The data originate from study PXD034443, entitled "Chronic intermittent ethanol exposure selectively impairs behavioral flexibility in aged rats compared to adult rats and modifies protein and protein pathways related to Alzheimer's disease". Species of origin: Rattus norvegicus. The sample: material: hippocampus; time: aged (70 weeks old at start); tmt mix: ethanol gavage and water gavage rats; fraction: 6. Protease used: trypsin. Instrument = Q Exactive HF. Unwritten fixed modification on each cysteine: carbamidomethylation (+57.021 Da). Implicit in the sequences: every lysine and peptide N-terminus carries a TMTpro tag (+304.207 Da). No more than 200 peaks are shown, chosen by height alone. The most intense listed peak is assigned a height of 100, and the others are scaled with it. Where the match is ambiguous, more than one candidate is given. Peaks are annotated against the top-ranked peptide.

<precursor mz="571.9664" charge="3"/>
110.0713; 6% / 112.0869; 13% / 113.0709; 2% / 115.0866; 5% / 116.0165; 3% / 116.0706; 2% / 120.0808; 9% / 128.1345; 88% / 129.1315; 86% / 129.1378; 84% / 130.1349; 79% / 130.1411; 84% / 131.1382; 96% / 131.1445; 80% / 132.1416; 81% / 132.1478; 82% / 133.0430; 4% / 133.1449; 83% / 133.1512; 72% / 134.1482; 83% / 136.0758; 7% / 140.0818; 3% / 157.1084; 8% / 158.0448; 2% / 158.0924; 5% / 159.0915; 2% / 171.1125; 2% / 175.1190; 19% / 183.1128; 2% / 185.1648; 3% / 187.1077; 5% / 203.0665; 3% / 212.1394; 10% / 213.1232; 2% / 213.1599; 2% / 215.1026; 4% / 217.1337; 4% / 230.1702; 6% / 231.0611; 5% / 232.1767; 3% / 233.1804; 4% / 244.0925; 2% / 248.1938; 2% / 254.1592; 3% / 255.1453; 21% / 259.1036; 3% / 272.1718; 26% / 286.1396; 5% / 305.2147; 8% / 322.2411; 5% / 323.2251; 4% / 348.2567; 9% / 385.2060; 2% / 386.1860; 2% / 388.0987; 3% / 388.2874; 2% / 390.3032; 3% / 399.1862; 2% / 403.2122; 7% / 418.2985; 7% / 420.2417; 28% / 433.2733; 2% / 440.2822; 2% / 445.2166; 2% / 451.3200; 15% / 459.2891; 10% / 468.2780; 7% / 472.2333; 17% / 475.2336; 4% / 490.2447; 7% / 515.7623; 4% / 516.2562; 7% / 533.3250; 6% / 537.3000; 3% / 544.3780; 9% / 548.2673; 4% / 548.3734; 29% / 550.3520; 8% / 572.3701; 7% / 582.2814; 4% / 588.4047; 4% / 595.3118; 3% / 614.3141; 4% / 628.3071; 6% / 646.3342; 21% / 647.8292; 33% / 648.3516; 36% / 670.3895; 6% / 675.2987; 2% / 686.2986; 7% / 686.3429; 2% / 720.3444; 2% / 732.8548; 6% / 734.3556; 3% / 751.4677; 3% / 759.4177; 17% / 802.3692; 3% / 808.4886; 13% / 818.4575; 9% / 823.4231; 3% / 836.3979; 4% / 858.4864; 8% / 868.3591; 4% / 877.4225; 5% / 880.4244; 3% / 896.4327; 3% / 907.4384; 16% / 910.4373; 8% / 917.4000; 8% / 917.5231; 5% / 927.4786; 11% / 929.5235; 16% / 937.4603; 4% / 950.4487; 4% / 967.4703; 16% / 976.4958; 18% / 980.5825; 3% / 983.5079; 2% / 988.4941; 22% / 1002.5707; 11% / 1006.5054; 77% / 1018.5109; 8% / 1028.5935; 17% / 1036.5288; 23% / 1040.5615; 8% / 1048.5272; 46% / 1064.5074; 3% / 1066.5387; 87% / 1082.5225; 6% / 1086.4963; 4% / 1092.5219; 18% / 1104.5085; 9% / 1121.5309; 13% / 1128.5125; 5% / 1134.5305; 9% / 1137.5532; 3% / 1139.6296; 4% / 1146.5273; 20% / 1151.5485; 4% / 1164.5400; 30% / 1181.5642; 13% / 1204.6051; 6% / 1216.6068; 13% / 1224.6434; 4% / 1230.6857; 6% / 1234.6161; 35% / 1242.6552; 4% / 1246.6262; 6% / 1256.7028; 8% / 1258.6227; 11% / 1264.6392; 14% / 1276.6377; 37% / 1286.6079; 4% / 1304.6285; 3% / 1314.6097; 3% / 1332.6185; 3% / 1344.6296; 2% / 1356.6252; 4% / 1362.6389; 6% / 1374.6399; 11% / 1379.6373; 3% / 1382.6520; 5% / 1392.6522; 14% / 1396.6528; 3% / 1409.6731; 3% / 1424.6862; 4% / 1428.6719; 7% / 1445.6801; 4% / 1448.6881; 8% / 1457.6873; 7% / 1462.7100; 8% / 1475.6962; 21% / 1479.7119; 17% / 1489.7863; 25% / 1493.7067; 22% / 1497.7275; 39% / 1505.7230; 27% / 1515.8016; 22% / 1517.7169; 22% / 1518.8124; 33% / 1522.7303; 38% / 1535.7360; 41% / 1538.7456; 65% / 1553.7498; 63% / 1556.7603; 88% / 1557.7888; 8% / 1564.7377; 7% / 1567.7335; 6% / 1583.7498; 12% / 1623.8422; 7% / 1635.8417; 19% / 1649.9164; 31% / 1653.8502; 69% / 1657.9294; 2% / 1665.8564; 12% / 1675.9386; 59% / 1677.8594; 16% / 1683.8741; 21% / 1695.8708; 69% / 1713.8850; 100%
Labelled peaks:
- 175.12: y1
- 272.17: y2
- 403.21: y3
- 490.24: y4
- 646.33: y6
- 759.42: y7
- 858.49: y8
- 929.52: y9
- 1028.59: y10
- 1181.56: y11
- 647.83: y12++
- 420.24: b1
- 533.33: b2
- 686.30: b3
- 1224.64: b9
- 157.11: y1-H2O
- 158.09: y1-NH3
- 254.16: y2-H2O
- 255.15: y2-NH3
- 386.19: y3-NH3
- 472.23: y4-H2O
- 1164.54: y11-NH3
- 582.28: y11-H2O++
- 1276.64: y12-H2O
- 937.46: b6-H2O
- 1713.89: prec
- 112.09: imm(R-NH3)
- 305.21: intact tag
- 128.13: tag reporter
- 129.13: tag reporter
- 129.14: tag reporter
- 130.13: tag reporter
- 130.14: tag reporter
- 131.14: tag reporter
- 131.14: tag reporter
- 132.14: tag reporter
- 132.15: tag reporter
- 133.14: tag reporter
- 133.15: tag reporter
- 134.15: tag reporter
Top hit: DLDVAVLVGSMPR with a calcium ion in place of two protons (+37.947 Da) (unlocalised) (0.90)
Species: Rattus norvegicus